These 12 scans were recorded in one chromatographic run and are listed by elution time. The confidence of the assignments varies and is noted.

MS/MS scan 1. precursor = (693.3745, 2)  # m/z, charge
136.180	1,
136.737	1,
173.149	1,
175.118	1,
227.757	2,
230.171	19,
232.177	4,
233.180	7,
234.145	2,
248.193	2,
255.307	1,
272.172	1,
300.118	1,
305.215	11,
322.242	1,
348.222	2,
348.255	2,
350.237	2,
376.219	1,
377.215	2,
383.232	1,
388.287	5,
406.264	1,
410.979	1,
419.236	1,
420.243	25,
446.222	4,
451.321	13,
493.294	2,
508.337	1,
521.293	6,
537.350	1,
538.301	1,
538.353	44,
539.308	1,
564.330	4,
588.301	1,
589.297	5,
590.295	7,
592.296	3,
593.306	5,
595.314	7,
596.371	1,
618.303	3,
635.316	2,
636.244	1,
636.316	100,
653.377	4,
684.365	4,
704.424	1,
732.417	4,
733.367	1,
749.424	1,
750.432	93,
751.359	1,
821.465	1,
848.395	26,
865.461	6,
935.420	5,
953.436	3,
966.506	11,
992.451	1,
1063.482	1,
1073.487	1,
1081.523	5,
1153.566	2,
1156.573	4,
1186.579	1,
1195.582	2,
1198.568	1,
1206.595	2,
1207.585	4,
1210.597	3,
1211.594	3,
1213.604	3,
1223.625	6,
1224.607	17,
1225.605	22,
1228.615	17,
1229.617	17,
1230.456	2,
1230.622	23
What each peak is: b3 at 636.316, y4 at 750.432, y2 at 538.353, b5 at 848.395, b1 at 420.243, y1 at 451.321, tag ion at 305.215, y6 at 966.506, y5 at 865.461, b2 at 521.293, b6 at 935.420, precursor-H2O++ at 684.365, y4-H2O at 732.417, y3 at 653.377, b3-H2O at 618.303, a2 at 493.294, b4 at 733.367, internal-PDS at 300.118
Rank 1: [+304.2071]-DTDPDSK[+304.2071]
Confidence in the match: very strong
Alternatives: none

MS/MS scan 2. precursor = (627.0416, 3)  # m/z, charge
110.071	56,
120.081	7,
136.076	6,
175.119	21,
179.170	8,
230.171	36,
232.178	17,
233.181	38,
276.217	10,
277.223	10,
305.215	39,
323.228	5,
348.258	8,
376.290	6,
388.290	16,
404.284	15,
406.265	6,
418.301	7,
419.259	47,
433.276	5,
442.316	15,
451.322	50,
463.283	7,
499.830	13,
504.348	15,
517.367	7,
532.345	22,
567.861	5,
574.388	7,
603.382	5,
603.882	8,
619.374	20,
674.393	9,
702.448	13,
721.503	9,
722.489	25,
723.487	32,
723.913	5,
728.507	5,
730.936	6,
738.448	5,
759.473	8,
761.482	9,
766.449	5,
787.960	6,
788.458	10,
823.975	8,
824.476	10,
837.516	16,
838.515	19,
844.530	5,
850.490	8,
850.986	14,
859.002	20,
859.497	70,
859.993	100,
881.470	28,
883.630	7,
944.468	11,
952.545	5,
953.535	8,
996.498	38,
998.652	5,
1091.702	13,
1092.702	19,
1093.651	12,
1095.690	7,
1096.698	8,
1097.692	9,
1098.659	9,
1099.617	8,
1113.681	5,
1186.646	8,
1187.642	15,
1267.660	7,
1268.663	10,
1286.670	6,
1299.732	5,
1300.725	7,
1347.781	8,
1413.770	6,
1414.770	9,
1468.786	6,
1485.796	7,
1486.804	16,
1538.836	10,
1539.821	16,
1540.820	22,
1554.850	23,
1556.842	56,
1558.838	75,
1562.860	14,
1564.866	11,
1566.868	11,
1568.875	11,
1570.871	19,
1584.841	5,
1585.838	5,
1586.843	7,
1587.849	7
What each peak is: y1 at 451.322, b1 at 419.259, tag ion at 305.215, b6 at 996.498, b5 at 881.470, b2 at 532.345, b3 at 619.374, y2++ at 442.316, a2 at 504.348, y3++ at 499.830, y6++ at 674.393, y6 at 1347.781, y2 at 883.630, imm F at 120.081, y7++ at 730.936, b4 at 766.449, a4 at 738.448, y4 at 1113.681, y3 at 998.652
Rank 1: [+304.2071]-NISFN[+0.9840]DK[+304.2071]K[+304.2071]
Confidence in the match: very strong
Alternatives: none

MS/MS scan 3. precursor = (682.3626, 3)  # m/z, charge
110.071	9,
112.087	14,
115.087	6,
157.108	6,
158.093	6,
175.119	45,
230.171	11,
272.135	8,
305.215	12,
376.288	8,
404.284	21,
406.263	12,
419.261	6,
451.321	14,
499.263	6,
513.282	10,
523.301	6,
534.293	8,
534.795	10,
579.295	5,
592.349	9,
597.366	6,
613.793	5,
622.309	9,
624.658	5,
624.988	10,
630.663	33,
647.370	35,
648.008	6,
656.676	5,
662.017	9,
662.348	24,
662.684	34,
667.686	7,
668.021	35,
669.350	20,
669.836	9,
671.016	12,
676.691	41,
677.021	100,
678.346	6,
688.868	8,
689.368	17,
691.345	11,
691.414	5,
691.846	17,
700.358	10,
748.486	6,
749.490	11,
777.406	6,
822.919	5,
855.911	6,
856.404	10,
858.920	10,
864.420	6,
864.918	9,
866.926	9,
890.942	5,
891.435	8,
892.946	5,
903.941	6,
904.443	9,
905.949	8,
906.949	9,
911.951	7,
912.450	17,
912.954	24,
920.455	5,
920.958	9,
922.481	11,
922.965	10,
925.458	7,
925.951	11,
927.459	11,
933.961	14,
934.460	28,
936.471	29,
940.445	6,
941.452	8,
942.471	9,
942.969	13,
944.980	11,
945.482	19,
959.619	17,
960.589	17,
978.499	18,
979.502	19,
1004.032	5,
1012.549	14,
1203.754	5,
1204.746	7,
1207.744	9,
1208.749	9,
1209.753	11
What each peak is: y1 at 175.119, precursor-NH3+++ at 676.691, b3 at 647.370, y8 M+1 at 979.502, y8 at 978.499, y11-NH3++ M+1 at 691.846, imm R-NH3 at 112.087, tag ion at 305.215, y11-NH3++ at 691.345, b6++ M+1 at 534.795, b6++ at 534.293, y2-NH3 at 272.135, y1-H2O at 157.108, y7-NH3 at 864.420, y4-NH3 at 499.263, b1 at 419.261, y1-NH3 at 158.093
Rank 1: [+304.2071]-NLDIERPTYTNLNR with a sodium ion in place of a proton (+21.982 Da) (unlocalised)
Confidence in the match: weak
Alternatives: none

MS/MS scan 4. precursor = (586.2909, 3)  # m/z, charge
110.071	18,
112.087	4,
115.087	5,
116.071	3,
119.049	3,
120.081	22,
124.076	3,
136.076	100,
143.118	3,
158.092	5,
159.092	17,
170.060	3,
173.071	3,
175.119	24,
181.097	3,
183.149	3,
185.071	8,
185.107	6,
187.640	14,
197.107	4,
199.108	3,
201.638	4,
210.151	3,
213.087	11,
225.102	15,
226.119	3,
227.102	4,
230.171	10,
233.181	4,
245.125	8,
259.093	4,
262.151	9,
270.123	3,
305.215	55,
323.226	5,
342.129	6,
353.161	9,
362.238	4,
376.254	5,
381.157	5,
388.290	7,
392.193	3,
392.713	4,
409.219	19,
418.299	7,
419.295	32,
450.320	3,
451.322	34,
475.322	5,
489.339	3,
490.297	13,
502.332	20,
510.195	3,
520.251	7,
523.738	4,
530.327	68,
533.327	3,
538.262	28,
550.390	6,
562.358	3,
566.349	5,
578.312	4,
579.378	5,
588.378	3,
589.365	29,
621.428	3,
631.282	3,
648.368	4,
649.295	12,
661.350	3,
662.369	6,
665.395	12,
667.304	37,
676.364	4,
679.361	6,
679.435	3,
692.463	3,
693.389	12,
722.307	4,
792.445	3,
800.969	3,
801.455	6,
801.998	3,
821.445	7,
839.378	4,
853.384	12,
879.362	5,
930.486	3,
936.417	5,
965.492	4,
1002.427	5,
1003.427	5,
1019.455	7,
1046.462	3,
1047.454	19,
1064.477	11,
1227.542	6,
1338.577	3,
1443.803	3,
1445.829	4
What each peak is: imm Y at 136.076, b2 at 530.327, tag ion at 305.215, y5 at 667.304, y4 at 538.262, y1 at 175.119, imm F at 120.081, a2 at 502.332, y3 at 409.219, y8-NH3 at 1047.454, imm W at 159.092, a3 at 665.395, y6 at 853.384, y5-H2O at 649.295, b3 at 693.389, y8 at 1064.477, y2 at 262.151, y2-NH3 at 245.125, b4 at 821.445, y4-H2O at 520.251, y9 at 1227.542, y1-NH3 at 158.092, y7 at 936.417, internal-EE at 259.093, imm R-NH3 at 112.087, y8-H2O++ at 523.738, b3-NH3 at 676.364, internal-T[-18.0106]W at 270.123, y3-NH3 at 392.193, y8-H2O at 1046.462, y10-NH3 at 1338.577
Rank 1: [+304.2071]-PQYQT[-18.0106]WEEFSR
Confidence in the match: strong
Alternatives: none

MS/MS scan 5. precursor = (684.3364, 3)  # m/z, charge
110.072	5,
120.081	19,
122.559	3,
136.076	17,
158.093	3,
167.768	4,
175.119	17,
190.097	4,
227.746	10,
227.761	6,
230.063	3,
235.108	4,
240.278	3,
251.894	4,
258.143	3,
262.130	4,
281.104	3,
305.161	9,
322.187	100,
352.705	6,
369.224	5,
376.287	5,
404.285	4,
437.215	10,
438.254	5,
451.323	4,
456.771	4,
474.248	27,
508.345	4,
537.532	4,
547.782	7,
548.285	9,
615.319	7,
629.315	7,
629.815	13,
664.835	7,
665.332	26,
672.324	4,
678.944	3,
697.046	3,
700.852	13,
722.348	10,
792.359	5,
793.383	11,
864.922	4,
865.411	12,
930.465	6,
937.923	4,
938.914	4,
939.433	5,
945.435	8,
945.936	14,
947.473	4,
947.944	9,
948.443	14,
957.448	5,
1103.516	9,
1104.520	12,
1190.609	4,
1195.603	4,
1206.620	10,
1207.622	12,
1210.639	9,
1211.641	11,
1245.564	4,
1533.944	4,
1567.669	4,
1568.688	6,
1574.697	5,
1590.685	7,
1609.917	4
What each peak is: y2 at 322.187, b5++ at 474.248, b8++ M+1 at 665.332, imm F at 120.081, y1 at 175.119, imm Y at 136.076, b7++ M+1 at 629.815, y9 M+1 at 1104.520, y7 at 793.383, y6 at 722.348, y3 at 437.215, y2-NH3 at 305.161, y9 at 1103.516, b6++ M+1 at 548.285, b6++ at 547.782, b8++ at 664.835, b7++ at 629.315, b3++ at 352.705, b5-NH3 at 930.465, y8-NH3 at 939.433, internal-YA at 235.108, b12++ at 864.922, y1-NH3 at 158.093
Rank 1: [+304.2071]-RNEQDFYAAVDDFR via the M+1 peak
Confidence in the match: very strong
Alternatives: none

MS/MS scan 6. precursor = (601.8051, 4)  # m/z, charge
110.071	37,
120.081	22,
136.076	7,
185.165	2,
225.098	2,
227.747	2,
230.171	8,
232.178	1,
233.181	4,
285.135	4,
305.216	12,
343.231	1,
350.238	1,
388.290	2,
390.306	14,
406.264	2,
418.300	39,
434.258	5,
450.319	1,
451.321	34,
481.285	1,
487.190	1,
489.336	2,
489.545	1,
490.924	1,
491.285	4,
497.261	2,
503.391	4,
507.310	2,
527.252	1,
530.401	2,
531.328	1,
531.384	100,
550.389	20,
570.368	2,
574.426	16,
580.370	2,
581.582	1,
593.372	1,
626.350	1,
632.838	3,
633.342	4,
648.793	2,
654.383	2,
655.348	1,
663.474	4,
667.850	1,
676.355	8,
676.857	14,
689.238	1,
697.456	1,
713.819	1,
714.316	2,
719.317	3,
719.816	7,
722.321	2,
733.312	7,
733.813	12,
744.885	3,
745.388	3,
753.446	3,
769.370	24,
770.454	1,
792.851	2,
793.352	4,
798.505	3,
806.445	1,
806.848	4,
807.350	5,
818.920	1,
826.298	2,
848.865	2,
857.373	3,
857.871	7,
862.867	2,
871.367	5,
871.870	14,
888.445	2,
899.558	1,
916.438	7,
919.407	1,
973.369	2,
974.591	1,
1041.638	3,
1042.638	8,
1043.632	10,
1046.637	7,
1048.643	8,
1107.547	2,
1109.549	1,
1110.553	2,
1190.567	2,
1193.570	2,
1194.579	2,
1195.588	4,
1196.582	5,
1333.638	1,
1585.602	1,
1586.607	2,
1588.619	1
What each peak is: imm H at 110.071, y1 at 451.321, b4 at 769.370, imm F at 120.081, y2 at 550.389, tag ion at 305.216, b10++ M+1 at 733.813, y9++ at 676.355, b10++ at 733.312, imm Y at 136.076, b5 at 916.438, b12++ at 871.367, b11++ M+1 at 807.350, b1 at 434.258, y8++ M+1 at 633.342, y3 at 663.474, b11++ at 806.848, y10++ M+1 at 745.388, y8++ at 632.838, y10++ at 744.885, a1 at 406.264, a5 at 888.445, b9-H2O++ at 648.793, b6++ at 527.252, internal-DFHS at 487.190, a3 at 626.350
Rank 1: [+304.2071]-EGYDFHSSSEFEIVK[+304.2071] plus a sodium ion in place of a proton (+21.982 Da), site not determined
Confidence in the match: strong
Alternatives: none

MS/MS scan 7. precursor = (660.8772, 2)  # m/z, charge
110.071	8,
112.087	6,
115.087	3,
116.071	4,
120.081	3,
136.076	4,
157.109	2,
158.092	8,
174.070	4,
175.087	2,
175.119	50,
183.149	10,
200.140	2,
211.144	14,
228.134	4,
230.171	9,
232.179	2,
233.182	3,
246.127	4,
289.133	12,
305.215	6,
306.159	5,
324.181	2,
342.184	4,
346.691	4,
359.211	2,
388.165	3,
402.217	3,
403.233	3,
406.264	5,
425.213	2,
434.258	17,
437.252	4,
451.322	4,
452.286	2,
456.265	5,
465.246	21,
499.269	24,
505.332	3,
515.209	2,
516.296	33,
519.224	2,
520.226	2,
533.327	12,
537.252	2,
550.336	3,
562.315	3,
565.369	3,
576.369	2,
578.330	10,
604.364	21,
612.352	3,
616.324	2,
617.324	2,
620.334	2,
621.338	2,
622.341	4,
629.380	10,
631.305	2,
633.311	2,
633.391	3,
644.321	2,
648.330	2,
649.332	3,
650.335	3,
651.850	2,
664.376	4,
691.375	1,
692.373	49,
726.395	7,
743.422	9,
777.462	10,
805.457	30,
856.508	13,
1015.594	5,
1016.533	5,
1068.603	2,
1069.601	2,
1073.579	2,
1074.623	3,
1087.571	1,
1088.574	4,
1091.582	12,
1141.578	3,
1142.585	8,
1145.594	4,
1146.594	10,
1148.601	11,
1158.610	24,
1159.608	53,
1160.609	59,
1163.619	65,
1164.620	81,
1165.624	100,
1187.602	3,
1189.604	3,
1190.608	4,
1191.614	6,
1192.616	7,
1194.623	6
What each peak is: y1 at 175.119, b3 at 692.373, y4 at 516.296, b4 at 805.457, y4-NH3 at 499.269, b1 at 465.246, y7 at 856.508, y2-NH3 at 289.133, a4 at 777.462, b2 at 578.330, y5 at 629.380, y6 at 743.422, y1-NH3 at 158.092, y6-NH3 at 726.395, tag ion at 305.215, imm R-NH3 at 112.087, b6 at 1015.594, y2 at 306.159, a3 at 664.376, a1 at 437.252, internal-PLM at 342.184, a2 at 550.336, y3-NH3 at 402.217, y5-NH3 at 612.352, y1-H2O at 157.109
Rank 1: [+304.2071]-C[+57.0215]INIPLMR
Confidence in the match: very strong
Alternatives: none

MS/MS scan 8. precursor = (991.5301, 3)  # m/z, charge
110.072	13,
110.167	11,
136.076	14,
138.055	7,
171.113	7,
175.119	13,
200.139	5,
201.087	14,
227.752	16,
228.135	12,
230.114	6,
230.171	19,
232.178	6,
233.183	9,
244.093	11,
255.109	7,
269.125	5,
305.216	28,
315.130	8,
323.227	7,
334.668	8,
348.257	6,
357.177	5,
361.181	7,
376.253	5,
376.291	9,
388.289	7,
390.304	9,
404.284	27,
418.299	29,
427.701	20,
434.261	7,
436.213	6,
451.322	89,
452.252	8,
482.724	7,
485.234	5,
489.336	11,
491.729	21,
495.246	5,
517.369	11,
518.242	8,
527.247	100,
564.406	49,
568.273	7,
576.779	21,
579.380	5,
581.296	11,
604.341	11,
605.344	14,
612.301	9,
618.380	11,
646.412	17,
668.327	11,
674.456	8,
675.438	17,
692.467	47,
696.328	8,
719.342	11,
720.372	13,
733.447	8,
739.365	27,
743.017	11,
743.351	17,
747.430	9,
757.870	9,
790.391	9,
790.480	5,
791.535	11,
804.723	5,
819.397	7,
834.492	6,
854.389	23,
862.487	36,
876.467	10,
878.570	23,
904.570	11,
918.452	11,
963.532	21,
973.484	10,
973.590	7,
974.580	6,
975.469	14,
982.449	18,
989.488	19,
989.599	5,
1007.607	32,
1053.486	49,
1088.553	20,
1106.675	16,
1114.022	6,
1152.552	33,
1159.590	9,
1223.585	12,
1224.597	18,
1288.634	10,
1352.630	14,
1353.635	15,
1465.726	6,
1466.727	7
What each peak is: y1 at 451.322, y2 at 564.406, b7 at 1053.486, y3 at 692.467, b8 at 1152.552, y6 at 1007.607, tag ion at 305.216, b4 at 739.365, b5 at 854.389, y5 at 878.570, b8-CH4SO at 1088.553, b7-CH4SO at 989.488, b9 M+1 at 1224.597, b6 at 982.449, y3-NH3 at 675.438, y7 at 1106.675, b10 M+1 at 1353.635, b10 at 1352.630, b9 at 1223.585, y4 at 791.535, b6-CH4SO at 918.452, b3 at 668.327, b2 at 581.296, b10-CH4SO at 1288.634, b5-CH4SO at 790.391, b9-CH4SO at 1159.590, internal-ADQ at 315.130, y3-H2O at 674.456, b1 at 452.252, b11 M+1 at 1466.727, b11 at 1465.726, internal-ELN at 357.177, y6-H2O at 989.599
Rank 1: [+304.2071]-M[+15.9949]ESADQAVAELNGTQVESVQLK[+304.2071] via the M+1 peak
Confidence in the match: strong
Alternatives: [+304.2071]-M[+15.9949]ESADQAVAELN[+0.9840]GTQVESVQLK[+304.2071] (very weak)

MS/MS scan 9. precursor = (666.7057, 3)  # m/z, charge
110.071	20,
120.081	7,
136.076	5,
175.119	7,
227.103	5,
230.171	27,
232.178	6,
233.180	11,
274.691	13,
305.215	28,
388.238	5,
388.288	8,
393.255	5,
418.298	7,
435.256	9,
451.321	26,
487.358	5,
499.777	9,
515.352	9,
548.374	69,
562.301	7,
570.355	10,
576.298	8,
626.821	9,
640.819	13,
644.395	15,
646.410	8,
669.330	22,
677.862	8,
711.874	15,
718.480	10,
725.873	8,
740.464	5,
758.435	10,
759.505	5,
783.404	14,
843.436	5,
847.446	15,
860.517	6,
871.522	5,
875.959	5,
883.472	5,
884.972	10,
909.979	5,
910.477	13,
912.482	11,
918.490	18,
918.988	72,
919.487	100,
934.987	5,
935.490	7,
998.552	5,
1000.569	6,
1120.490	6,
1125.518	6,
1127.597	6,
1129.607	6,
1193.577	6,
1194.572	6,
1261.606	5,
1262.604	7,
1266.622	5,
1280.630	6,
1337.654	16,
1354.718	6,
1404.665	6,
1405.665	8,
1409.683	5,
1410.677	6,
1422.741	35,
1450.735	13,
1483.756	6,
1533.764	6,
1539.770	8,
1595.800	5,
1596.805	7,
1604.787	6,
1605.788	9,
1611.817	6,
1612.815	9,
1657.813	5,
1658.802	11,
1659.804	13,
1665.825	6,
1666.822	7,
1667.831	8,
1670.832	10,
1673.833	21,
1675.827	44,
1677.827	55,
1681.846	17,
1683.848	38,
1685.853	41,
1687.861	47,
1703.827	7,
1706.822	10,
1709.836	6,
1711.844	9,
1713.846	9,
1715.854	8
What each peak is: y2 at 548.374, a10 at 1422.741, tag ion at 305.215, y1 at 451.321, b9 at 1337.654, b3 at 644.395, y2++ at 274.691, b10 at 1450.735, y4 at 718.480, b4 at 758.435, y6++ at 499.777, y5++ at 435.256, b2 at 515.352, y9++ at 677.862, b6 at 1000.569, y9 at 1354.718, y10 at 1483.756, y7 at 1127.597, b8 at 1280.630, b7 at 1129.607, y6 at 998.552, a2 at 487.358, b5 at 871.522
Rank 1: [+304.2071]-PLENLEEEGLPK[+304.2071] plus a sodium ion in place of a proton (+21.982 Da), site not determined
Confidence in the match: strong
Alternatives: none

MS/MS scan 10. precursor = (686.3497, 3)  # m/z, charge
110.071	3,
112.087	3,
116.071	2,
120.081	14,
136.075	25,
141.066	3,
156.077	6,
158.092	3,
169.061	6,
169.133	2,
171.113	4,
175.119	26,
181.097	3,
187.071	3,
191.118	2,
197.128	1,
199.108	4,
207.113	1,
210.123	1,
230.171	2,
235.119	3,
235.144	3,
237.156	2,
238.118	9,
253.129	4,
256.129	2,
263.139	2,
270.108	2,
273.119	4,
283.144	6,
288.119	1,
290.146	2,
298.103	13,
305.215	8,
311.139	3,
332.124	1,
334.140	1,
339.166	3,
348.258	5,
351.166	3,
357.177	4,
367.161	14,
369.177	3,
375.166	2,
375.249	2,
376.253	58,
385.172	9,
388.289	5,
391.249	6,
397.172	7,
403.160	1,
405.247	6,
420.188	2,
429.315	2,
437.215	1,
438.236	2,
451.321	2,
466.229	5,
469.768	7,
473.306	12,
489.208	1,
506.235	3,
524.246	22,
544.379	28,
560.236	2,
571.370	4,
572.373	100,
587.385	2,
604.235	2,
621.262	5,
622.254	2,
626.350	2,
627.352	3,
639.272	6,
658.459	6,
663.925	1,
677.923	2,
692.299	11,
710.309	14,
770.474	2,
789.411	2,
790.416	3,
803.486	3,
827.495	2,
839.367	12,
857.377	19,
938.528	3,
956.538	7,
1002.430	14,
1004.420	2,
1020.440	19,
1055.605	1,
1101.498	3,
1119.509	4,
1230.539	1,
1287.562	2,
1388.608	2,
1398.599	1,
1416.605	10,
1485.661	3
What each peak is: no assignments
Rank 1: no confident match

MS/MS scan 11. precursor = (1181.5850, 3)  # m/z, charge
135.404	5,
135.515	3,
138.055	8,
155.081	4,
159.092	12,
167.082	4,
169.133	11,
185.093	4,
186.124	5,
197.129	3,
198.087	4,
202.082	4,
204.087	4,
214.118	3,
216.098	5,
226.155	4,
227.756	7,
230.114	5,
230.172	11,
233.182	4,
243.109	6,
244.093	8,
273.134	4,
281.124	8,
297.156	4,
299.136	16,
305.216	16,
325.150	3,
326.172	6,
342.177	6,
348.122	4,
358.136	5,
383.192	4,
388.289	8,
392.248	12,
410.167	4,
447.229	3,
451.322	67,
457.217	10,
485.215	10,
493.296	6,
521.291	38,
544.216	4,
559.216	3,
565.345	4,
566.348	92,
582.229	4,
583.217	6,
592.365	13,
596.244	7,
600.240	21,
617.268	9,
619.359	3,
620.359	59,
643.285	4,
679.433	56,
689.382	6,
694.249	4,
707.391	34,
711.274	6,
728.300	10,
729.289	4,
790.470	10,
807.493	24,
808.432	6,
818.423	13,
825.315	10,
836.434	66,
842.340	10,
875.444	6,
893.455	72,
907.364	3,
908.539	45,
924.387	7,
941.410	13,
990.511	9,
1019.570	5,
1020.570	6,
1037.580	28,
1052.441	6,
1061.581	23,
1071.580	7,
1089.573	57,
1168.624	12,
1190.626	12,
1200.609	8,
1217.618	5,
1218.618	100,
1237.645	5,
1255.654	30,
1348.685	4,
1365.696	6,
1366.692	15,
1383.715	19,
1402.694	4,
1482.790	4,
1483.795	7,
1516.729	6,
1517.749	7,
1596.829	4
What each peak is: b9 at 1218.618, y2 at 566.348, b6 at 893.455, y1 at 451.322, b5 at 836.434, b3 at 620.359, b8 at 1089.573, y3 at 679.433, y5 at 908.539, b2 at 521.291, b4 at 707.391, y8 at 1255.654, y6 at 1037.580, y4 at 807.493, a8 at 1061.581, internal-PSNWD at 600.240, y9 at 1383.715, internal-PSN at 299.136, tag ion at 305.216, y9-NH3 at 1366.692, a3 at 592.365, b5-H2O at 818.423, imm W at 159.092, b1 at 392.248, y7 at 1168.624, a9 at 1190.626, internal-PV-CO at 169.133, internal-PSNW at 485.215, y4-NH3 at 790.470, internal-PSNWDQ at 728.300, b7 at 990.511, internal-DQ at 244.093, internal-PSN-H2O at 281.124, b9-H2O at 1200.609, y10 M+1 at 1483.795, a2 at 493.296, y9-H2O at 1365.696, internal-PVE at 326.172, b4-H2O at 689.382, b6-H2O at 875.444, y6-H2O M+1 at 1020.570, internal-QN at 243.109, internal-QNV at 342.177, y6-H2O at 1019.570, internal-NV-CO at 186.124, internal-QS at 216.098, internal-TQ at 230.114, internal-DQN at 358.136, y8-H2O at 1237.645, b11 at 1402.694, internal-NWDQ at 544.216, y10 at 1482.790, internal-QS-H2O at 198.087, y11 at 1596.829, internal-GP at 155.081, internal-SN at 202.082, internal-EGPV at 383.192, internal-PS at 185.093, internal-PS-H2O at 167.082, internal-SME at 348.122, internal-PV at 197.129, internal-NV at 214.118
Rank 1: [+304.2071]-SEVSEGPVEPSNWDQNVQSMETQIDK[+304.2071] via the M+1 peak
Confidence in the match: strong
Alternatives: none

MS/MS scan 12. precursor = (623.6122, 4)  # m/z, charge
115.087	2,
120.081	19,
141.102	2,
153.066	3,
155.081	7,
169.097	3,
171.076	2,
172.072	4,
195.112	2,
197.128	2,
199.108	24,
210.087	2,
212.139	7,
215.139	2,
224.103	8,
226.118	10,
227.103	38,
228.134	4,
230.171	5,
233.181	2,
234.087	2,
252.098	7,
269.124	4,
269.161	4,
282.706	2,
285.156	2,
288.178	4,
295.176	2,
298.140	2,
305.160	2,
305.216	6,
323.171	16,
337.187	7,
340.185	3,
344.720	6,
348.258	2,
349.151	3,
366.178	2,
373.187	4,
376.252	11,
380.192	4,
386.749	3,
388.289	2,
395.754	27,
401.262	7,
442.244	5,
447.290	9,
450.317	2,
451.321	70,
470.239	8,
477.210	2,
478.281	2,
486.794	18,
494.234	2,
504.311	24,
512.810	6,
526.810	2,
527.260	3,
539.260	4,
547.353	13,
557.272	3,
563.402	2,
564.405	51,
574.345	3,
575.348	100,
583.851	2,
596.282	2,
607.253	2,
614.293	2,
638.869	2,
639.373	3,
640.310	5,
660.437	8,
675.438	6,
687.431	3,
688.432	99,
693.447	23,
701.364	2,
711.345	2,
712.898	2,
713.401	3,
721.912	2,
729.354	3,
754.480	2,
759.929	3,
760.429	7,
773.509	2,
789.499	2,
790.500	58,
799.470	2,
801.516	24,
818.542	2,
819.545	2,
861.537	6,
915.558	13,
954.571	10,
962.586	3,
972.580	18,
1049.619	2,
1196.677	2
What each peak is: b4 at 575.348, b5 at 688.432, y1 at 451.321, y4 at 790.500, y2 at 564.405, internal-PE at 227.103, y4++ at 395.754, internal-PE-CO at 199.108, b6 at 801.516, b3 at 504.311, y3 at 693.447, imm F at 120.081, b8 at 972.580, internal-PPQ at 323.171, b7 at 915.558, a4 at 547.353, b1 at 376.252, b8-H2O at 954.571, internal-PQ at 226.118, b2 at 447.290, a5 at 660.437, internal-PPQF at 470.239, internal-GP at 155.081, y11++ M+1 at 760.429, tag ion at 305.216, y5 at 861.537, y3-H2O at 675.438, internal-GPPQ at 380.192, internal-NG at 172.072, internal-PQF at 373.187, internal-NGP at 269.124, internal-LN at 228.134, y11++ at 759.929, internal-PPQFS at 557.272, internal-PEI at 340.185, y4-H2O++ at 386.749, internal-AP at 169.097, y6 at 962.586, y7 at 1049.619, internal-APE at 298.140, y8 at 1196.677, internal-AP-CO at 141.102, a1 at 348.258, internal-LNG at 285.156, internal-NGPP at 366.178, internal-PP at 195.112, y2++ at 282.706
Rank 1: [+304.2071]-AAGALLNGPPQFSTAPEIK[+304.2071] via the M+1 peak
Confidence in the match: very strong
Alternatives: none

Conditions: The sample under study is from Homo sapiens. The sample: material: cells. Proteins were proteolysed with trypsin. Fragmentation = HCD.